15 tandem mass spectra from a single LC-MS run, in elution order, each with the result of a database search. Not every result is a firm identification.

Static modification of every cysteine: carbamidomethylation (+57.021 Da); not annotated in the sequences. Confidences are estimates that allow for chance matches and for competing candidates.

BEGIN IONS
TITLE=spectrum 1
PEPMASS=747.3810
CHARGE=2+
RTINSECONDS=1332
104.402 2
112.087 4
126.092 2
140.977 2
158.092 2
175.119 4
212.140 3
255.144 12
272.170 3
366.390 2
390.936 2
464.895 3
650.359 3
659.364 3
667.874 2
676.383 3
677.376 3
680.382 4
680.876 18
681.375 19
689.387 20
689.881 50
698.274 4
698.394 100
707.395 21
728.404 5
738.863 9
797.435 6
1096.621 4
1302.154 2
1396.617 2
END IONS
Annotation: no assignments
Match: no reliable match
Precursor neutral mass: 1492.747 Da

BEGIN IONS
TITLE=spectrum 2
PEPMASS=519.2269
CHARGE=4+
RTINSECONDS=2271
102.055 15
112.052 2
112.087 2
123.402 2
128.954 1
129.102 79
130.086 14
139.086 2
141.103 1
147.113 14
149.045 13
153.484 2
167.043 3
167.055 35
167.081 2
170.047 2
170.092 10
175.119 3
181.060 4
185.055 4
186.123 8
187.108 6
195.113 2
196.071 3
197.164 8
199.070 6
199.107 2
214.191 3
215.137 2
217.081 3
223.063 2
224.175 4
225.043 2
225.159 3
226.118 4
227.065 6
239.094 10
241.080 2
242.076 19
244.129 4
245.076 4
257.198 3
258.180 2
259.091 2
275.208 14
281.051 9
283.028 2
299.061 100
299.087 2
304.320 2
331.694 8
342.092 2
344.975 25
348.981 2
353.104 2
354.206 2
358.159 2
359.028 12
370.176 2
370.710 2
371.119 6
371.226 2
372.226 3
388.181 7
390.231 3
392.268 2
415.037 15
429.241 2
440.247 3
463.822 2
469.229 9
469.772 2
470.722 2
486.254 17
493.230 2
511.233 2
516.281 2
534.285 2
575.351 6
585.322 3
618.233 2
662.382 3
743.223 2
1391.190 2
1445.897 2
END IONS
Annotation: no assignments
Match: no confident match
Precursor neutral mass: 2072.878 Da

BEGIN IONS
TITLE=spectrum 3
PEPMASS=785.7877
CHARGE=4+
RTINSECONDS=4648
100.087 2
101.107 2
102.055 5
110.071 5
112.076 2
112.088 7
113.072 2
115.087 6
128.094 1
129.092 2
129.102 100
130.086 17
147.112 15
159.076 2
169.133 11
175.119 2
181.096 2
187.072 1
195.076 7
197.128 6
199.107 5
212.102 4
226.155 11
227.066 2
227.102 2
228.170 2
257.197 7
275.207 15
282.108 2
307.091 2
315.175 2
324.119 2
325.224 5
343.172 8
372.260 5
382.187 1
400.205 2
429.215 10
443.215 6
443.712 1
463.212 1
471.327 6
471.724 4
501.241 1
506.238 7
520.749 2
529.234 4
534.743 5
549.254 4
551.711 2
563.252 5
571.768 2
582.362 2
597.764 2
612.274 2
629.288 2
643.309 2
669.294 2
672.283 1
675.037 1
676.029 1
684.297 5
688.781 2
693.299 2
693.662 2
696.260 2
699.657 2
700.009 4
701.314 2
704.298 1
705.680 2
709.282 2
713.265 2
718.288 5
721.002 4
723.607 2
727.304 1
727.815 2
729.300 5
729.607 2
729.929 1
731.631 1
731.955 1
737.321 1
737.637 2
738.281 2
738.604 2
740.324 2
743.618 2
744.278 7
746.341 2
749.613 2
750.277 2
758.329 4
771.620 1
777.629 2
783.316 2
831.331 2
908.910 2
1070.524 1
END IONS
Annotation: no assignments
Match: unknown
Precursor neutral mass: 3139.122 Da

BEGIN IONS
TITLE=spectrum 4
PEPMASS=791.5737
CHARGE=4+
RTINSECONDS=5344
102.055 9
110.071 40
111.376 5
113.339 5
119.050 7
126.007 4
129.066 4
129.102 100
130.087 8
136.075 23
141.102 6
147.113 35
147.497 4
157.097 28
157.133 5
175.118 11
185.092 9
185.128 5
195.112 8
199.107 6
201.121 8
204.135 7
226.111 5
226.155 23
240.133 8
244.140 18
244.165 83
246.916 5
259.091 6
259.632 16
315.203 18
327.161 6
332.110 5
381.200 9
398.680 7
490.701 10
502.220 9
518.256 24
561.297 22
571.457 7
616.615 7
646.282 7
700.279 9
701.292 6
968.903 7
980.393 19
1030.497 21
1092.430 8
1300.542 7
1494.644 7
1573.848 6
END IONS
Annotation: no assignments
Match: not identified
Precursor neutral mass: 3162.266 Da

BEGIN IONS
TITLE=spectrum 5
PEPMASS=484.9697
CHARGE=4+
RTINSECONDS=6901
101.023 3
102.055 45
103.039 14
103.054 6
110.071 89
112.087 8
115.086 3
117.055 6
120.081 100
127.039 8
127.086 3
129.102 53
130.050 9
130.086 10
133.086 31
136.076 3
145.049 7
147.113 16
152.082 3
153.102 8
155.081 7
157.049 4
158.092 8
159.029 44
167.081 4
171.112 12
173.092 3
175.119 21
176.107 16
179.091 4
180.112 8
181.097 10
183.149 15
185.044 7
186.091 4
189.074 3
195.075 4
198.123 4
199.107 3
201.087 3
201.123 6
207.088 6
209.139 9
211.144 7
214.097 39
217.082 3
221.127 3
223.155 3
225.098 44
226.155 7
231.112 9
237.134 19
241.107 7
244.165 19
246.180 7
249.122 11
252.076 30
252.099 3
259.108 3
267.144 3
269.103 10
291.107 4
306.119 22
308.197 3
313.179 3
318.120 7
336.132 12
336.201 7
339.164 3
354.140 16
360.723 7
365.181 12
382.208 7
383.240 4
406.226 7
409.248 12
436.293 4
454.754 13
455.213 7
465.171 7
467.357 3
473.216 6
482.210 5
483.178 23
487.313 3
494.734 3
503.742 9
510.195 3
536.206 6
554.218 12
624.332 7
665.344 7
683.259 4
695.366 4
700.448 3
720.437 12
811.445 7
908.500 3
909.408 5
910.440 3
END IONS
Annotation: 147.11 (y1 +K), 244.17 (y2 +P), 455.21 (y7^2+), 503.74 (y8^2+ +P), 225.10 (b2 +HS), 354.14 (b3 +E), 483.18 (b4 +E), 554.22 (b5 +A), 683.26 (b6 +E), 129.10 (y1-H2O), 130.09 (y1-NH3), 226.16 (y2-H2O), 473.22 (y4-H3PO4), 811.45 (y7-H3PO4), 406.23 (y7-H3PO4^2+), 908.50 (y8-H3PO4), 454.75 (y8-H3PO4^2+), 494.73 (y8-H2O^2+), 207.09 (b2-H2O), 336.13 (b3-H2O), 465.17 (b4-H2O), 536.21 (b5-H2O), 308.20 (internal PPL), 436.29 (internal PPLK), 102.06 (E immonium), 110.07 (H immonium), 120.08 (F immonium)
Match: HSEEAEFTPPLKCS(+79.97)PK, near certain, 99%
Monoisotopic mass: 1935.8438 Da | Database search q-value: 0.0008 | Precursor neutral mass: 1935.850 Da | Order taken from the database: H1-S2, F7-T8, P10-S14

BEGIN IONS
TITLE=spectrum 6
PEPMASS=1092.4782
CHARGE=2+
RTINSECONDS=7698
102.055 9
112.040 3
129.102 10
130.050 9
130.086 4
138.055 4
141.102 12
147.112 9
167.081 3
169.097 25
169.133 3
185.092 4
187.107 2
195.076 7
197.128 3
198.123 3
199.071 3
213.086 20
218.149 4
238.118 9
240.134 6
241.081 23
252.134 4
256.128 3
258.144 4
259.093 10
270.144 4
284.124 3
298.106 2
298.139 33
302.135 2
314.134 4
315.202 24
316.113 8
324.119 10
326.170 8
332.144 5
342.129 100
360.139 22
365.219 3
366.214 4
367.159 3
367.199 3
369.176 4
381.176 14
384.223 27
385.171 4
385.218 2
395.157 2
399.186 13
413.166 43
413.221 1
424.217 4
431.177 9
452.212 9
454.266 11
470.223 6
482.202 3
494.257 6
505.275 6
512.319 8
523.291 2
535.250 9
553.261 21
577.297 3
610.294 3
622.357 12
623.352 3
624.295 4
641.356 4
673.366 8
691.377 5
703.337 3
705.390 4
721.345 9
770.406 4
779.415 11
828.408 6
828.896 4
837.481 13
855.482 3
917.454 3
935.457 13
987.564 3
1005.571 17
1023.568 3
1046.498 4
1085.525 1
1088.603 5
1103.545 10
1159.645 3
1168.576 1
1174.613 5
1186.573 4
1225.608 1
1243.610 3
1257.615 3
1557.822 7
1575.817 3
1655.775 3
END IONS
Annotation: 147.11 (y1 +K), 218.15 (y2 +A), 315.20 (y3 +P), 482.20 (y4 +S(+79.97)), 610.29 (y5 +K), 935.46 (y8 +PVE), 1103.55 (y10 +PA), 130.05 (b1 +(+42.01)-S), 259.09 (b2 +E), 360.14 (b3 +T), 431.18 (b4 +A), 129.10 (y1-H2O), 130.09 (y1-NH3), 384.22 (y4-H3PO4), 512.32 (y5-H3PO4), 641.36 (y6-H3PO4), 837.48 (y8-H3PO4), 917.45 (y8-H2O), 1005.57 (y10-H3PO4), 1257.62 (y12-H3PO4), 828.41 (y16-H3PO4^2+), 241.08 (b2-H2O), 342.13 (b3-H2O), 413.17 (b4-H2O), 102.06 (a1), 332.14 (a3), 141.10 (internal AP-CO), 169.10 (internal AP), 169.13 (internal PV-CO), 197.13 (internal PV), 240.13 (internal APA), 252.13 (internal TAP-H2O), 258.14 (internal EK), 270.14 (internal TAP), 284.12 (internal ETA-H2O), 298.14 (internal PAE), 302.14 (internal ETA), 326.17 (internal PVE), 365.22 (internal PAPV), 369.18 (internal APAE), 399.19 (internal ETAP), 454.27 (internal PVEK), 470.22 (internal PAETA), 494.26 (internal PAPVE), 622.36 (internal PAPVEK)
Match: (+42.01)-SETAPAETAT(+79.97)PAPVEKS(+79.97)PAK, very likely, 95%
Monoisotopic mass: 2182.9436 Da | Precursor neutral mass: 2182.942 Da | Order taken from the database: P5-T10, P11-A12, P13-E15

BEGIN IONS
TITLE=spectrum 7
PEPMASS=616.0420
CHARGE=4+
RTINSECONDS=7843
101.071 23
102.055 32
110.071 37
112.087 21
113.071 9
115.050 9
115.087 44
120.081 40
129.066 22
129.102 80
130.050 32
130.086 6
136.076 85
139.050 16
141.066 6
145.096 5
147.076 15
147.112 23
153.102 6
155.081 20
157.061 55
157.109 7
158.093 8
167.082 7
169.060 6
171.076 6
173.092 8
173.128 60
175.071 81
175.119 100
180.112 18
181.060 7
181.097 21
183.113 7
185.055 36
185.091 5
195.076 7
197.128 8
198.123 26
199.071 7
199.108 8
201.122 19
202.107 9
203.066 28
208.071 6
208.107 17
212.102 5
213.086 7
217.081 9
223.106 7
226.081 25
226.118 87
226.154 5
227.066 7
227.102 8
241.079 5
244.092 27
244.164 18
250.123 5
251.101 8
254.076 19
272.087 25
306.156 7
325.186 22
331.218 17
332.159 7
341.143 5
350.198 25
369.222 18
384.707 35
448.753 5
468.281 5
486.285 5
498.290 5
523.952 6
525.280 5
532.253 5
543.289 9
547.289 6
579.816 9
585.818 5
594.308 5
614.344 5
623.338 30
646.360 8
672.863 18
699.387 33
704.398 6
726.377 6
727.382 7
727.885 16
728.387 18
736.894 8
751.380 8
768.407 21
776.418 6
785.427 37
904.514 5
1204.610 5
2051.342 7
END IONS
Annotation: no assignments
Match: none found
Precursor neutral mass: 2460.139 Da

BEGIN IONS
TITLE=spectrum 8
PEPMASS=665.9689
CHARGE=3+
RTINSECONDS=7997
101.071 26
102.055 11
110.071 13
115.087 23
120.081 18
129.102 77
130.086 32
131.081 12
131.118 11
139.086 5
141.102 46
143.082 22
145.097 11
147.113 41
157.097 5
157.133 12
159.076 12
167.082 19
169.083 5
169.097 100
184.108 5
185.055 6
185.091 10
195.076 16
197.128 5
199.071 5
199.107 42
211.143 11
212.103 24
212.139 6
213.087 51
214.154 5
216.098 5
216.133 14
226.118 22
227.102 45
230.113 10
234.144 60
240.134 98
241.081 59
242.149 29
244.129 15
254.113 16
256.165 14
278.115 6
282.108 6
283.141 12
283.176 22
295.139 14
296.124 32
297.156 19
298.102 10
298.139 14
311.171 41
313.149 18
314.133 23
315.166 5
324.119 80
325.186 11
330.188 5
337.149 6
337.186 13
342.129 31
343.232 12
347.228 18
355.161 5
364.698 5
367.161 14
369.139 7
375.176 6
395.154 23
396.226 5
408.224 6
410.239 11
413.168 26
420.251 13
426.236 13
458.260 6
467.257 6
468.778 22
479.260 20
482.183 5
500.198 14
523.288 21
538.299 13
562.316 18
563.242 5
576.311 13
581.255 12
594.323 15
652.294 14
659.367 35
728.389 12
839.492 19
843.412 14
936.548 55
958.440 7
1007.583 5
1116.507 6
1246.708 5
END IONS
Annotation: 147.11 (y1 +K), 234.14 (y2 +S), 347.23 (y3 +L), 562.32 (y5 +SQ), 659.37 (y6 +P), 330.19 (y6^2+), 143.08 (b2 +AA), 256.17 (b3 +L), 129.10 (y1-H2O), 130.09 (y1-NH3), 216.13 (y2-H2O), 458.26 (y4-NH3), 728.39 (y7-H3PO4), 364.70 (y7-H3PO4^2+), 843.41 (y8-H3PO4), 958.44 (y9-H3PO4), 1116.51 (y11-H3PO4), 467.26 (b5-H2O), 538.30 (b6-H2O), 115.09 (a2), 101.07 (Q immonium), 102.06 (E immonium)
Match: AALQTAPESADDS(+79.97)PSQLSK, near certain, 98%
Monoisotopic mass: 1994.8834 Da | Precursor neutral mass: 1994.885 Da | Order taken from the database: Q4-S13, S15-Q16

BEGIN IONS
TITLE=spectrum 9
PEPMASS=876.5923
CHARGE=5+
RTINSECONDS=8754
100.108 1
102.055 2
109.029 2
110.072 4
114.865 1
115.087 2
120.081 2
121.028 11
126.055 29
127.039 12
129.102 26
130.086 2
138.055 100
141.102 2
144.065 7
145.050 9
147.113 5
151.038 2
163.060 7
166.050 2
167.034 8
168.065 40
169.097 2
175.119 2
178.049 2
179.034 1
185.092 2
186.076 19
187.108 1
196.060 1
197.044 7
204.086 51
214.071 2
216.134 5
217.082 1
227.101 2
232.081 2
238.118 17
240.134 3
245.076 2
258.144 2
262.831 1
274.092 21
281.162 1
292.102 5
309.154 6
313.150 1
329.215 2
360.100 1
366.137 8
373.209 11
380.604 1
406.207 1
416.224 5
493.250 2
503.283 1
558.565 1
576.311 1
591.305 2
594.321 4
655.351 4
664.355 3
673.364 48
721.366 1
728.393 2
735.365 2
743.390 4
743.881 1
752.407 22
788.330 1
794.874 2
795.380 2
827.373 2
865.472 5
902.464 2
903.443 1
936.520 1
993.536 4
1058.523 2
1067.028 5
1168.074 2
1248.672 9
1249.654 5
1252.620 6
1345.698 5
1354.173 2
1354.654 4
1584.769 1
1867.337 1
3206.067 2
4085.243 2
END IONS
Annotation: no assignments
Match: not identified
Precursor neutral mass: 4377.925 Da

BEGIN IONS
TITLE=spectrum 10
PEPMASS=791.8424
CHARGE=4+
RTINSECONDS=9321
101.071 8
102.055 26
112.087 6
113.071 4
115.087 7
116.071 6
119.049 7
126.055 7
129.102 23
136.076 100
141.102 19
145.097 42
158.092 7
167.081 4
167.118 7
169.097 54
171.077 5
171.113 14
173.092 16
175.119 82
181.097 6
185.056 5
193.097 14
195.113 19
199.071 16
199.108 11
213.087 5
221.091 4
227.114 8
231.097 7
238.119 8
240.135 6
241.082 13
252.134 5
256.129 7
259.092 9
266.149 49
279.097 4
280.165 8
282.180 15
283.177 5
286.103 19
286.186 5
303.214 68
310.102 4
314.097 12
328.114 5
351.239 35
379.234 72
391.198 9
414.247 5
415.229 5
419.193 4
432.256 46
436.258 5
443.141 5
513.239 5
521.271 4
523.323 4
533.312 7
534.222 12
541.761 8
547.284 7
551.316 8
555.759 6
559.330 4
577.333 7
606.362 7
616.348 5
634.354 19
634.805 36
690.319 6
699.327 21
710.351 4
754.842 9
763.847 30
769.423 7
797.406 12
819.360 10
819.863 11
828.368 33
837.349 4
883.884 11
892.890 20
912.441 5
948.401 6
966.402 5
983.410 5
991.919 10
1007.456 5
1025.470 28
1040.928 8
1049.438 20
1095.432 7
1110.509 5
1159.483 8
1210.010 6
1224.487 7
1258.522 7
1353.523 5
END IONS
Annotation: 175.12 (y1 +R), 303.21 (y2 +K), 432.26 (y3 +E), 547.28 (y4 +D), 710.35 (y5 +Y), 1025.47 (y8 +PMS), 513.24 (y8^2+), 634.81 (y10^2+ +SR), 699.33 (y11^2+ +E), 763.85 (y12^2+ +E), 828.37 (y13^2+ +E), 892.89 (y14^2+ +E), 173.09 (b2 +TA), 551.32 (b6), 158.09 (y1-NH3), 286.19 (y2-NH3), 414.25 (y3-H2O), 415.23 (y3-NH3), 1007.46 (y8-H2O), 690.32 (y11-H2O^2+), 754.84 (y12-H2O^2+), 819.36 (y13-H2O^2+), 819.86 (y13-NH3^2+), 883.88 (y14-H2O^2+), 948.40 (y15-H2O^2+), 991.92 (y16-H3PO4^2+), 1049.44 (y17-H3PO4^2+), 1159.48 (y19-H3PO4^2+), 1210.01 (y20-H3PO4^2+), 1258.52 (y21-H3PO4^2+), 252.13 (b3-H2O), 533.31 (b6-H2O), 145.10 (a2), 523.32 (a6), 141.10 (internal AP-CO), 167.12 (internal PP-CO), 169.10 (internal AP), 171.11 (internal PT-CO), 181.10 (internal PT-H2O), 193.10 (internal GY-CO), 195.11 (internal PP), 199.11 (internal PT), 221.09 (internal GY), 231.10 (internal EE-CO), 238.12 (internal PTG-H2O), 241.08 (internal EE-H2O), 256.13 (internal PTG), 259.09 (internal EE), 266.15 (internal APP), 279.10 (internal YD), 282.18 (internal PAL), 379.23 (internal PPAL), 419.19 (internal PTGY), 534.22 (internal PTGYD), 577.33 (internal PPALPT), 102.06 (E immonium), 112.09 (R-NH3 immonium), 136.08 (Y immonium)
Match: TAPPALPTGYDS(+79.97)EEEEESRPMSYDEKR, near certain, 99%
Monoisotopic mass: 3163.3329 Da | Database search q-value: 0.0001 | Precursor neutral mass: 3163.340 Da | Order taken from the database: T1-A2, P3-L6, P7-E13, S18-R19, P20-S22

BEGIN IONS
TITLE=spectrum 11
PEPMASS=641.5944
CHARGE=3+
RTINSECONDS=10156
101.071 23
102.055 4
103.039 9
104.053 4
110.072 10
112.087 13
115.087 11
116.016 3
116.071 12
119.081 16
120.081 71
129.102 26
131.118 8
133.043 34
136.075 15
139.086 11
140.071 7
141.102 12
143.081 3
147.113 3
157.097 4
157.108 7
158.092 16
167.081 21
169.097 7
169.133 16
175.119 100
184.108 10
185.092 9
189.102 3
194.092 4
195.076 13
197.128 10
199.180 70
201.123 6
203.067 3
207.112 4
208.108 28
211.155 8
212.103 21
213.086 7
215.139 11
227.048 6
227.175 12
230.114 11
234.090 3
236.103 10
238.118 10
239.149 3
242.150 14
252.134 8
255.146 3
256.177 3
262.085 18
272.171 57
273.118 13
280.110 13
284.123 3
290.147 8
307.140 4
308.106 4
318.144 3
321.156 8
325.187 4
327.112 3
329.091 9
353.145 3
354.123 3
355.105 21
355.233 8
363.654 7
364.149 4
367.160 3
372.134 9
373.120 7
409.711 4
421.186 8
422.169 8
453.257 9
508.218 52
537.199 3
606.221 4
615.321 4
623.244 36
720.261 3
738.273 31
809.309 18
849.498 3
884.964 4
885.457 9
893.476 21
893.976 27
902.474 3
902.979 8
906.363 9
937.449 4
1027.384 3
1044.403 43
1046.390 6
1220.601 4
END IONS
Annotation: 175.12 (y1 +R), 290.15 (y2 +D), 421.19 (y3 +M), 508.22 (y4 +S), 623.24 (y5 +D), 738.27 (y6 +D), 809.31 (y7 +A), 906.36 (y8 +P), 227.18 (b2 +LL), 355.23 (b3 +Q), 157.11 (y1-H2O), 158.09 (y1-NH3), 273.12 (y2-NH3), 606.22 (y5-NH3), 720.26 (y6-H2O), 199.18 (a2), 284.12 (internal PAD), 101.07 (Q immonium), 104.05 (M immonium), 112.09 (R-NH3 immonium), 120.08 (F immonium), 133.04 (C(cam) immonium)
Match: LLQTCFS(+79.97)SPADDSMDR, toss-up, 45% / LLQTCFSS(+79.97)PADDSMDR, toss-up, 45% / LLQT(+79.97)CFSSPADDSMDR, long shot, 10%
Precursor neutral mass: 1921.761 Da

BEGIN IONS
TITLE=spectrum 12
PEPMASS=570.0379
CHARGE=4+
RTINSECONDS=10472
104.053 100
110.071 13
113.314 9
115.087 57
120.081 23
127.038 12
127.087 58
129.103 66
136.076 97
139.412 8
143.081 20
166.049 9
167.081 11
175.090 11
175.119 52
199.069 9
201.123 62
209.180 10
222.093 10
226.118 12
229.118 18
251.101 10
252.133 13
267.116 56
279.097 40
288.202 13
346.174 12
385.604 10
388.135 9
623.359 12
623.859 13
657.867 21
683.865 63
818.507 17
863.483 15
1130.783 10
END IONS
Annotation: no assignments
Match: no reliable match
Precursor neutral mass: 2276.122 Da

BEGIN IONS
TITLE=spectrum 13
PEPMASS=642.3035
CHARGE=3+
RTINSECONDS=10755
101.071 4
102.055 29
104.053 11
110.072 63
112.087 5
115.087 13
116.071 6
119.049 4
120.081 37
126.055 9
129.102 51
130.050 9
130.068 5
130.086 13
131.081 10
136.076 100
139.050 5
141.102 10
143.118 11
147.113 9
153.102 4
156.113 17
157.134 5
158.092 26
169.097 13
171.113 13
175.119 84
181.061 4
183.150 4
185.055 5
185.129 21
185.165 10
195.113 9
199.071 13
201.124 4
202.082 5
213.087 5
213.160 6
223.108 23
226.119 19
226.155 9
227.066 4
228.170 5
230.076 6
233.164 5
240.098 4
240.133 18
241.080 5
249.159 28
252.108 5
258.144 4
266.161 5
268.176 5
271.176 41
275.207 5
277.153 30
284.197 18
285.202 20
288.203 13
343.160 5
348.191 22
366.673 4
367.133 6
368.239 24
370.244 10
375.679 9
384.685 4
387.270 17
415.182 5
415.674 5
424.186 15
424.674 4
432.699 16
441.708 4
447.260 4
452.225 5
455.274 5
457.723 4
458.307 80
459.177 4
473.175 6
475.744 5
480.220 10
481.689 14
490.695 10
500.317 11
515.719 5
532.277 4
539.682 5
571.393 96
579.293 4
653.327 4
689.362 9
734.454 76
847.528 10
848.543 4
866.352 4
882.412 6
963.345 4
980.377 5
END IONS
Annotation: 175.12 (y1 +R), 288.20 (y2 +L), 387.27 (y3 +V), 458.31 (y4 +A), 571.39 (y5 +L), 734.45 (y6 +Y), 285.20 (b2 +KR), 539.68 (b8^2+), 158.09 (y1-NH3), 271.18 (y2-NH3), 370.24 (y3-NH3), 268.18 (b2-NH3), 368.24 (b3-H3PO4), 455.27 (b4-H3PO4), 980.38 (b8-H3PO4), 490.70 (b8-H3PO4^2+), 143.12 (internal AV-CO), 157.13 (internal LA-CO), 171.11 (internal AV), 185.13 (internal LA), 185.17 (internal VL-CO), 202.08 (internal DN-CO), 213.16 (internal VL), 230.08 (internal DN), 249.16 (internal LY-CO), 277.15 (internal LY), 284.20 (internal LAV), 343.16 (internal DNL), 348.19 (internal YLA), 447.26 (internal YLAV), 102.06 (E immonium), 112.09 (R-NH3 immonium), 136.08 (Y immonium)
Match: KRT(+79.97)SS(+79.97)EDNLYLAVLR, toss-up, 60% / KRTS(+79.97)S(+79.97)EDNLYLAVLR, long shot, 25% / KRT(+79.97)S(+79.97)SEDNLYLAVLR, long shot, 15%
Precursor neutral mass: 1923.889 Da

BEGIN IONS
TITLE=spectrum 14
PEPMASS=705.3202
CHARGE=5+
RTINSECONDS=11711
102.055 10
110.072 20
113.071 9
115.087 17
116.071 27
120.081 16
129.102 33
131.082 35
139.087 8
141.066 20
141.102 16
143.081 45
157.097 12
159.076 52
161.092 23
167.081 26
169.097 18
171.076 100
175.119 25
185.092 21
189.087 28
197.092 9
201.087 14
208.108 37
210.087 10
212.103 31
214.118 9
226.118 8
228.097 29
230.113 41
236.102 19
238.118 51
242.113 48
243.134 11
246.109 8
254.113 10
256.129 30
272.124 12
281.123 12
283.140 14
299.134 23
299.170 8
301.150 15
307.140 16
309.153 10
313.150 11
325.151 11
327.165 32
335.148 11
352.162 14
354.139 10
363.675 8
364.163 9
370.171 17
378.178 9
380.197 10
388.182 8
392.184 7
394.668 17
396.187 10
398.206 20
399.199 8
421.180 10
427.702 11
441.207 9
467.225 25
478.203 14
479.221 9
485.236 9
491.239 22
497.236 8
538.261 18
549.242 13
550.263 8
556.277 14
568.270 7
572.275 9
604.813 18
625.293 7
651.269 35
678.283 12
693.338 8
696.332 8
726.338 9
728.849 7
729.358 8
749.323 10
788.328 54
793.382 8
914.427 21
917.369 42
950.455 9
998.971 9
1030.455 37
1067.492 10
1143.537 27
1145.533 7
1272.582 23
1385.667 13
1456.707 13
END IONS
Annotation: 175.12 (y1 +R), 335.15 (y2 +C), 491.24 (y4 +GV), 651.27 (y5 +C), 788.33 (y6 +H), 394.67 (y6^2+), 917.37 (y7 +E), 1030.46 (y8 +L), 1143.54 (y9 +L), 572.28 (y9^2+), 1272.58 (y10 +E), 1385.67 (y11 +L), 693.34 (y11^2+), 1456.71 (y12 +A), 728.85 (y12^2+), 793.38 (y13^2+ +E), 914.43 (y17^2+), 189.09 (b2 +ST), 171.08 (b2-H2O), 242.11 (b3-H2O), 497.24 (b6-H2O), 568.27 (b7-H2O), 726.34 (b9-H3PO4), 161.09 (a2), 212.10 (internal SAA-H2O), 214.12 (internal AAA), 226.12 (internal PAG), 228.10 (internal SAS-H2O), 230.11 (internal SAA), 238.12 (internal APS-H2O), 246.11 (internal SAS), 254.11 (internal SSP-H2O), 256.13 (internal APS), 272.12 (internal SSP), 283.14 (internal PAGG), 301.15 (internal SAAA), 313.15 (internal SPAG), 327.17 (internal APSA), 398.21 (internal PSAAA), 102.06 (E immonium), 110.07 (H immonium)
Match: STAPSAAAS(+79.97)ASASAAASSPAGGGAEALELLEHCGVCR, long shot, 30% / STAPSAAASASASAAASS(+79.97)PAGGGAEALELLEHCGVCR, long shot, 15% / STAPS(+79.97)AAASASASAAASSPAGGGAEALELLEHCGVCR, long shot, 15% / STAPSAAASAS(+79.97)ASAAASSPAGGGAEALELLEHCGVCR, long shot, 10% / other, long shot, 30%
Precursor neutral mass: 3521.565 Da

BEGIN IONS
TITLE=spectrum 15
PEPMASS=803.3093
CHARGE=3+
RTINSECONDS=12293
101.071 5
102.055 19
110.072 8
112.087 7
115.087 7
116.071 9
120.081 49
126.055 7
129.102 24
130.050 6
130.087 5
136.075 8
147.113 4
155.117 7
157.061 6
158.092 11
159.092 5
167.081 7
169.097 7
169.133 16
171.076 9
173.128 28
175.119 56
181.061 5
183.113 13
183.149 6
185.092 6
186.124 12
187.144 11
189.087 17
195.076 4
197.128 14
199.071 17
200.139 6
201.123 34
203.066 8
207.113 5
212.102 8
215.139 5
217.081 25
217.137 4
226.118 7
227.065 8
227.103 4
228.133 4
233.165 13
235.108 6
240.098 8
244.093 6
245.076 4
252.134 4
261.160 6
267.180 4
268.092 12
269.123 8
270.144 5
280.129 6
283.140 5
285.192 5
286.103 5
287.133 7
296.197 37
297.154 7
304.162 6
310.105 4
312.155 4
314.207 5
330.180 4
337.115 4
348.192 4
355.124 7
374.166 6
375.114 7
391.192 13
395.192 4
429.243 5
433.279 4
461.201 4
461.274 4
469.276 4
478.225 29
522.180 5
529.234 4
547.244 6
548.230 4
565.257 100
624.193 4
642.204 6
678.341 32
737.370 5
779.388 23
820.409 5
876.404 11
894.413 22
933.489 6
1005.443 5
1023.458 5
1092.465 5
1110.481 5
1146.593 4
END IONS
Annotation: 175.12 (y1 +R), 304.16 (y2 +E), 391.19 (y3 +S), 478.23 (y4 +S), 565.26 (y5 +S), 678.34 (y6 +L), 779.39 (y7 +T), 894.41 (y8 +D), 1023.46 (y9 +E), 1110.48 (y10 +S), 201.12 (b2 +LS), 314.21 (b3 +L), 461.27 (b4 +F), 158.09 (y1-NH3), 287.13 (y2-NH3), 374.17 (y3-NH3), 461.20 (y4-NH3), 547.24 (y5-H2O), 548.23 (y5-NH3), 876.40 (y8-H2O), 1005.44 (y9-H2O), 183.11 (b2-H2O), 296.20 (b3-H2O), 173.13 (a2), 433.28 (a4), 187.14 (internal TL-CO), 189.09 (internal ES-CO), 197.13 (internal TL-H2O), 199.07 (internal ES-H2O), 203.07 (internal SD), 207.11 (internal FS-CO), 215.14 (internal TL), 217.08 (internal ES), 227.07 (internal ED-H2O), 233.17 (internal LF-CO), 235.11 (internal FS), 245.08 (internal ED), 261.16 (internal LF), 330.18 (internal SLF-H2O), 348.19 (internal SLF), 375.11 (internal SDGD), 102.06 (E immonium), 112.09 (R-NH3 immonium), 120.08 (F immonium)
Match: LSLFSDGDS(+79.97)S(+79.97)ESEDTLSSSER, toss-up, 45% / LSLFSDGDS(+79.97)SES(+79.97)EDTLSSSER, long shot, 15% / LSLFSDGDSS(+79.97)ES(+79.97)EDTLSSSER, long shot, 15% / LSLFS(+79.97)DGDS(+79.97)SESEDTLSSSER, long shot, 10% / other, long shot, 15%
Precursor neutral mass: 2406.906 Da

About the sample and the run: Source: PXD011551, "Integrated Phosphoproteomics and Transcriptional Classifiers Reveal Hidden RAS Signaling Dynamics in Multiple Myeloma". Sampled organism(s): Homo sapiens. Phosphoproteomics of human multiple myeloma cell lines to study RAS-related signaling. Here two lines, MM.1S and AMO-1, are profiled in three biological replicates each, label-free. Sample details: health: multiple myeloma; strain: MM.1S; extract: phosphopeptide enrichment (Fe3+-IMAC). Digestion protease: trypsin. MS instrument: Q Exactive Plus | fragmentation: HCD.